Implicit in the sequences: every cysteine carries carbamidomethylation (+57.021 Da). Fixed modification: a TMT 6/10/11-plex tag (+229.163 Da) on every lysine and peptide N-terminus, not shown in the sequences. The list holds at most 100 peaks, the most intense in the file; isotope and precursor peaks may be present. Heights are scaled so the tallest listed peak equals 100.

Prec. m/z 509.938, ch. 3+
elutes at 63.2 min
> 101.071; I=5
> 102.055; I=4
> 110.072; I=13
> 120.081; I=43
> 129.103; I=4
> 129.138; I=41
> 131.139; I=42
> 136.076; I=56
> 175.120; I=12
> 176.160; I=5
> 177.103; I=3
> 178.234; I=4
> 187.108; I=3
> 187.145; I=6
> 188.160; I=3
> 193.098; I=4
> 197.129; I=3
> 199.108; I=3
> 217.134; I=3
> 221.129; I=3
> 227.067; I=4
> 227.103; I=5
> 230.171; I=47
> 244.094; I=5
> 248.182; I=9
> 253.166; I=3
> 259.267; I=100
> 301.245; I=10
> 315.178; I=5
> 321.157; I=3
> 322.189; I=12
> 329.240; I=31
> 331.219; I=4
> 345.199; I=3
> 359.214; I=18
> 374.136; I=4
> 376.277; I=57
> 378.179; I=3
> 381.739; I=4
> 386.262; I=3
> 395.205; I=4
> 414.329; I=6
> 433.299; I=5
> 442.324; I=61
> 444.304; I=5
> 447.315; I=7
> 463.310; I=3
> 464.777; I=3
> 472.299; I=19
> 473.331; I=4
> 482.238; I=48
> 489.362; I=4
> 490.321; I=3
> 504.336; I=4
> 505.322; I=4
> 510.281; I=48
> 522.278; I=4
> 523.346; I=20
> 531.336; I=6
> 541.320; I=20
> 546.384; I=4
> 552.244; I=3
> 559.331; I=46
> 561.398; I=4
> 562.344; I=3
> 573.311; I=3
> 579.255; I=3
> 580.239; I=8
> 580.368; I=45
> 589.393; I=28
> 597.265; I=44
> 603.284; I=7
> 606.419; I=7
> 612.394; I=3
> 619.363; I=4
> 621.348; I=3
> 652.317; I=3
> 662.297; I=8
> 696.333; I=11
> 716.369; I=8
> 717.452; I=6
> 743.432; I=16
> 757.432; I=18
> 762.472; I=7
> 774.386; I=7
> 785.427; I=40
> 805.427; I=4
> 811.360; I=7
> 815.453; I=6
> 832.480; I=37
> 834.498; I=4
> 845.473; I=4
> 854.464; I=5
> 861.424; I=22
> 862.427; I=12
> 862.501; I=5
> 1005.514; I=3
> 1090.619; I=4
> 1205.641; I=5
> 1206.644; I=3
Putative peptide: VIFQDVN(deam)SGYR, 0.99
Chemical formula: C66[13C]4H107N16[15N]O21
Monoisotopic mass: 1526.7932 Da
Source protein: Large ribosomal subunit protein bL31B (rpmE2, O34967)
Location: 12-22
Neutral mass: 1526.792 Da
Residues whose order the peaks leave open: G9-Y10
Annotation:
175.120 → y1
395.205 → y3
482.238 → y4
597.265 → y5
696.333 → y6
811.360 → y7
329.240 → b1
442.324 → b2
589.393 → b3
717.452 → b4
832.480 → b5
321.157 → y2-NH3
378.179 → y3-NH3
579.255 → y5-H2O
580.239 → y5-NH3
815.453 → b5-NH3
301.245 → a1
414.329 → a2
561.398 → a3
101.071 → imm(Q)
120.081 → imm(F)
136.076 → imm(Y)
230.171 → tag ion
129.138 → tag reporter
131.139 → tag reporter

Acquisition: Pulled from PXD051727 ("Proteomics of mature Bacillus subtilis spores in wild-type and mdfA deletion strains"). This one is from Bacillus subtilis PY79. Conditions of this sample: strain: PY79; material: mature spores; extract: high pH reversed-phase peptide fraction; fraction: 3. Digestion: trypsin. Instrument | Orbitrap Fusion.